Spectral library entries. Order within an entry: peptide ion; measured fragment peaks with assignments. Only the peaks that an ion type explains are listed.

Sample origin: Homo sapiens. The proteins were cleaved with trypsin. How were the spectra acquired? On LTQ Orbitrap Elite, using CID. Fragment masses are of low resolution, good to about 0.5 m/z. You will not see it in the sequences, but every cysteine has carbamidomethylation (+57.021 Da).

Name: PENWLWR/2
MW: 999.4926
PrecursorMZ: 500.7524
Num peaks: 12
199.16 9 a2
227.46 23 b2
341.46 80 b3
361.17 81 y2
456.35 10 y3-H2O
474.24 51 y3
660.51 37 y4
774.57 100 y5
809.44 24 b6-NH3
886.54 7 y6-NH3
903.67 28 y6
904.56 18 y6 13C
ID confidence: 95%